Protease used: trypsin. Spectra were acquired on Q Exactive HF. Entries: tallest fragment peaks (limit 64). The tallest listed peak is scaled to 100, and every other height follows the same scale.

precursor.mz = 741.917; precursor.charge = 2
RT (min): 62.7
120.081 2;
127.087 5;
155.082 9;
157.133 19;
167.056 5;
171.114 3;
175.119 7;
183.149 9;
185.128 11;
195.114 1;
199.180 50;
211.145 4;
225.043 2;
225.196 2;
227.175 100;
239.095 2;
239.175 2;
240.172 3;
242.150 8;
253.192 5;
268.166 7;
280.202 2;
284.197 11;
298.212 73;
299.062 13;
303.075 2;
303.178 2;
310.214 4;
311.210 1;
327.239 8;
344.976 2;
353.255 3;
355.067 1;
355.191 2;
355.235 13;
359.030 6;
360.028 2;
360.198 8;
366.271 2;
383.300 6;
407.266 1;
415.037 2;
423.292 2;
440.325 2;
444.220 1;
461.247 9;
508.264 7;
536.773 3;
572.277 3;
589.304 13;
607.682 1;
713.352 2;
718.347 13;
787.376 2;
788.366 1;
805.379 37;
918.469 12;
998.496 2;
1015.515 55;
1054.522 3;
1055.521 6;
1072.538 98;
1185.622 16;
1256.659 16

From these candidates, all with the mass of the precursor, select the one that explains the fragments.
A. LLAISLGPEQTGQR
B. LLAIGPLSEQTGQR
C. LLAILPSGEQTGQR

B
The number of matched b and y ions is 12 for A, 16 for B and 12 for C.

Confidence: 99%
Peaks accounted for:
ion	m/z
GP-CO internal	127.087
GP internal	155.082
LA-CO internal	157.133
IG internal	171.114
y1+	175.119
PL-CO internal	183.149
LA internal	185.128
a2+	199.180
PL internal	211.145
b2+	227.175
AIG internal	242.150
IGP internal	268.166
b3-H2O+	280.202
b3+	298.212
y2+	303.178
LAIG internal	355.235
y3+	360.198
y4-NH3+	444.220
y4+	461.247
y9++	508.264
y10++	536.773
y5-NH3+	572.277
y5+	589.304
y6+	718.347
y7-H2O+	787.376
y7+	805.379
y8+	918.469
y9-NH3+	998.496
y9+	1015.515
y10-H2O+	1054.522
y10+	1072.538
y11+	1185.622
y12+	1256.659